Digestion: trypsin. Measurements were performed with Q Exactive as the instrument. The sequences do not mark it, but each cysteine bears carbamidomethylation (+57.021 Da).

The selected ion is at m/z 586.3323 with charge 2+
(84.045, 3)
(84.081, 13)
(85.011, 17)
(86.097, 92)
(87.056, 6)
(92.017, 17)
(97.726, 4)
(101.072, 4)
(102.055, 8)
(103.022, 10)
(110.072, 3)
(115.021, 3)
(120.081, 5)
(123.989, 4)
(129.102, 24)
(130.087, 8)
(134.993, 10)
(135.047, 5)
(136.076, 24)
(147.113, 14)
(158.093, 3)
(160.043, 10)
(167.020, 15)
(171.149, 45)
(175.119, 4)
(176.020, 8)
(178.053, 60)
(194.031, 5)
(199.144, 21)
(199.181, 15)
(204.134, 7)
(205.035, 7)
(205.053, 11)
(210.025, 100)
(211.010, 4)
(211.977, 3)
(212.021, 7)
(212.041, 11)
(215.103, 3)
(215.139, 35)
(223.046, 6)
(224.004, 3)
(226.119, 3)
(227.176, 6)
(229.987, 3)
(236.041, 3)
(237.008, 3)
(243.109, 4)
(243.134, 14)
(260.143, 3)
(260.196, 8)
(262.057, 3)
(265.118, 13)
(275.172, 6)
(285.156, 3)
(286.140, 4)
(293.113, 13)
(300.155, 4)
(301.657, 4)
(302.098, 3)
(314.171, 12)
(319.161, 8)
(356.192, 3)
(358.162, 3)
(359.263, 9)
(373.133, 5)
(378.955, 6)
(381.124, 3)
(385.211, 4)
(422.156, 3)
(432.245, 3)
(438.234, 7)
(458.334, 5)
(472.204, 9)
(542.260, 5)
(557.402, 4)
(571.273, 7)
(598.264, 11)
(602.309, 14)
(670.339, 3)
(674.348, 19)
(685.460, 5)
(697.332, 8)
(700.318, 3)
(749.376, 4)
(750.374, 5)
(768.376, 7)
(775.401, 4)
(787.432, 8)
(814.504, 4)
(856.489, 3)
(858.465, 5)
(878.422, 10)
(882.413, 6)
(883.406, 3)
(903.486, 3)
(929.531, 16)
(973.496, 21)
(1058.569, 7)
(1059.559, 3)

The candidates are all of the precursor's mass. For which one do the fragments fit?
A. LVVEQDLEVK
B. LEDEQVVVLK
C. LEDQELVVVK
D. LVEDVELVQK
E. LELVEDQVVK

Choice B, LEDEQVVVLK. b and y ions with a match: 2 for A, 11 for B, 7 for C, 3 for D and 4 for E.

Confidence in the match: near certain, 99%
Labelled peaks:
84.045 → immonium E-H2O
84.081 → immonium K-NH3
86.097 → immonium L/I
101.072 → immonium Q
102.055 → immonium E
129.102 → y1-H2O
130.087 → y1-NH3
147.113 → y1
215.139 → a2
243.134 → b2
260.196 → y2
358.162 → b3
359.263 → y3
373.133 → int. DEQ
458.334 → y4
472.204 → int. DEQV
557.402 → y5
685.460 → y6
814.504 → y7
929.531 → y8
1058.569 → y9
Probably co-isolated: VVDALGNAIDGK (2+, m/z 586.32): b2 199.144, y2 204.134, b3 314.171, y3 319.161, b4 385.211, y4 432.245, y7 674.348, y8 787.432, y9 858.465, y10 973.496